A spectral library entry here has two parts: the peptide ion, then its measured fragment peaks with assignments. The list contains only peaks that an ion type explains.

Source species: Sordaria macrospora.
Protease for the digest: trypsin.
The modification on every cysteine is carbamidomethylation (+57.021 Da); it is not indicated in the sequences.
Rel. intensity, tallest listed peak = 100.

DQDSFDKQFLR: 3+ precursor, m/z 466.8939
101.071 6 imm Q
120.081 70 imm F
158.092 3 y1-NH3
175.072 11 int. DS-CO
175.118 45 y1
203.065 12 int. DS
207.113 23 int. SF-CO
216.098 4 a2
226.082 11 b2-H2O
227.066 27 b2-NH3
235.108 5 int. SF
244.093 23 b2
244.128 13 int. DK
263.102 3 int. FD
271.177 3 y2-NH3
288.203 27 y2
337.703 9 y5-NH3 2+
342.093 3 b3-NH3
372.189 3 int. DKQ
395.217 21 y6-NH3 2+
403.729 24 y6 2+
435.271 83 y3
468.751 7 y7-NH3 2+
477.264 27 y7 2+
511.771 5 y8-H2O 2+
512.267 10 y8-NH3 2+
520.780 66 y8 2+
545.316 8 y4-H2O
546.303 26 y4-NH3
563.329 100 y4
569.290 14 y9-H2O 2+
569.782 16 y9-NH3 2+
578.292 60 y9 2+
633.808 36 y10-NH3 2+
691.425 77 y5
789.424 4 y6-NH3
806.451 66 y6
Confidence: 99%

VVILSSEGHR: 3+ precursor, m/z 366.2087
84.045 2 imm E-H2O
86.097 92 imm L/I
102.056 1 imm E
110.072 2 imm H
171.149 63 a2
173.129 5 int. LS-CO
175.119 10 y1
185.165 15 int. VI-CO
199.145 22 b2
199.180 36 int. IL-CO
201.124 4 int. LS
213.160 8 int. VI
227.175 10 int. IL
293.141 2 y5 2+
312.180 1 y2
312.226 1 b3
327.649 1 y6-H2O 2+
336.655 4 y6 2+
369.200 18 y3
393.199 4 y7 2+
498.246 9 y4
585.273 21 y5
654.301 5 y6-H2O
655.278 4 y6-NH3
672.306 100 y6
767.376 4 y7-H2O
785.388 45 y7
Confidence: 99%

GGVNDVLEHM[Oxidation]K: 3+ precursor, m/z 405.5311
84.080 17 imm K-NH3
86.097 93 imm L/I
87.055 46 a2
88.040 12 imm D
110.071 47 imm H
115.050 32 b2
129.102 100 y1-H2O
130.086 9 y1-NH3
147.112 16 y1
157.097 16 int. GV
186.122 7 a3
187.108 27 int. DV-CO
202.082 19 int. ND-CO
214.118 22 b3
215.102 7 int. DV
230.076 64 int. ND
230.148 5 y2-CH4SO
285.100 7 int. HM[Oxidation]
294.146 24 y2
329.144 52 int. VND
337.170 10 y5 2+
367.208 15 y3-CH4SO
380.191 9 int. LEH
386.701 8 y6 2+
431.205 38 y3
444.217 13 y7 2+
492.724 18 y8-NH3 2+
496.249 15 y4-CH4SO
527.229 5 int. LEHM[Oxidation]
542.241 15 y4-H2O
560.247 36 y4
609.333 57 y5-CH4SO
655.318 7 y5-H2O
673.331 79 y5
772.404 27 y6
887.426 16 y7
1001.476 65 y8
Confidence: 99%